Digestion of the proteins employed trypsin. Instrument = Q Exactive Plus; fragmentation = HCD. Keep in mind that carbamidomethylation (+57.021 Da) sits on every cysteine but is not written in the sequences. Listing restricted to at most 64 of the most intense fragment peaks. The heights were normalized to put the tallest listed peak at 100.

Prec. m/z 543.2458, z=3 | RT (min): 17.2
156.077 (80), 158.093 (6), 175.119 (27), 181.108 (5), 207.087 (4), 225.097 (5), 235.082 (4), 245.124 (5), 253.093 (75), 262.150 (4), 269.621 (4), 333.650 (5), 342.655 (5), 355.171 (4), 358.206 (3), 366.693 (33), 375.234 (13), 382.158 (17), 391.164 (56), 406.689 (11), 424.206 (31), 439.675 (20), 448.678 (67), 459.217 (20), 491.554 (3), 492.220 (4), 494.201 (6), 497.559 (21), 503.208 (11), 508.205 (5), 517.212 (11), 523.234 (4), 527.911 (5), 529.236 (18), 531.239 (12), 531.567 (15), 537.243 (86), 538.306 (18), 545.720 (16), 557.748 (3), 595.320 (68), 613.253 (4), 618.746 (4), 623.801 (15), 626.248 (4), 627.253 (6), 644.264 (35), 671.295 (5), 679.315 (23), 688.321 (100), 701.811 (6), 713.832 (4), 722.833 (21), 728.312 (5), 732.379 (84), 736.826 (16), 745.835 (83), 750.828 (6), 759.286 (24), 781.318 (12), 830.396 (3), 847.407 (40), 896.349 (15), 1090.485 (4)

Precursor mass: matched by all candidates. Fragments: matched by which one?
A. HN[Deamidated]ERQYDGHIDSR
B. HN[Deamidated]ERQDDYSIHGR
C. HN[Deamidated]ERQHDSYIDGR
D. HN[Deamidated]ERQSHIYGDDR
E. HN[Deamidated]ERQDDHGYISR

HN[Deamidated]ERQDDHGYISR, listed as E. b and y ions matched to peaks: 9 for A, 16 for B, 9 for C, 8 for D and 22 for E.

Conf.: 0.99
What each peak is:
y11++ 688.321
prec-H2O+++ 537.243
y6 732.379
y12++ 745.835
b2 253.093
y5 595.320
b7++ 448.678
b6++ 391.164
y7 847.407
y6++ 366.693
y7++ 424.206
y1 175.119
y11-H2O++ 679.315
y12+++ 497.559
b7-H2O++ 439.675
y11+++ 459.217
int N[Deamidated]ERQ 529.236
b6-H2O++ 382.158
y12-H2O++ 736.826
b9++ 545.720
b7 896.349
y10++ 623.801
y3 375.234
b6 781.318
b8++ 517.212
b10++ 627.253
y1-NH3 158.093
y2-NH3 245.124
b8-H2O++ 508.205
a2 225.097
b5++ 333.650
b4++ 269.621
y2 262.150
y9 1090.485
b2-H2O 235.082
y3-NH3 358.206